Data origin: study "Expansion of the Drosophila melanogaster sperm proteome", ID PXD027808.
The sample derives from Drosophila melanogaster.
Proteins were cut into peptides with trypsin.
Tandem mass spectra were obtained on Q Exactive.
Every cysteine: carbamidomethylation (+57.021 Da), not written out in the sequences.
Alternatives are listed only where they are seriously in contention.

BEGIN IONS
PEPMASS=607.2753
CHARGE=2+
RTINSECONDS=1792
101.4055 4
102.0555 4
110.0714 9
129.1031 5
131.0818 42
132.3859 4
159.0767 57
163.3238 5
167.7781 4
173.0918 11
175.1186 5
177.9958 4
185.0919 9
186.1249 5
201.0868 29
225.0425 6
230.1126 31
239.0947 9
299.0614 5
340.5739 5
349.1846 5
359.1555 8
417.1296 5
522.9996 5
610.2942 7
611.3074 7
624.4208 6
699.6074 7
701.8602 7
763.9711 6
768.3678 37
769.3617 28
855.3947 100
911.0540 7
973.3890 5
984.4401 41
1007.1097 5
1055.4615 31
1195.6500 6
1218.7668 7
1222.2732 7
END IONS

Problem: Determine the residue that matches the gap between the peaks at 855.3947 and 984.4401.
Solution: The gap comes to 129.0454. The residue that fits is glutamate (E), residue mass 129.0426.

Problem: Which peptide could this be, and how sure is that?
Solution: SAAESGTNFSSR (99%)

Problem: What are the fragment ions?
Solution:
m/z 855.3947: y8
m/z 159.0767: b2
m/z 131.0818: a2
m/z 984.4401: y9
m/z 768.3678: y7
m/z 230.1126: b3
m/z 1055.4615: y10
m/z 201.0868: int(AE)
m/z 173.0918: int(AE-CO)
m/z 359.1555: b4
m/z 610.2942: y5
m/z 349.1846: y3
m/z 175.1186: y1
m/z 102.0555: immonium E

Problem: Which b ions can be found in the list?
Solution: b2, b3 and b4.

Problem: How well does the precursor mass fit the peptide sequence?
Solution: Taking 607.2758 as the calculated m/z, the error equals -0.9 ppm.

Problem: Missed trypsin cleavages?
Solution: No, none.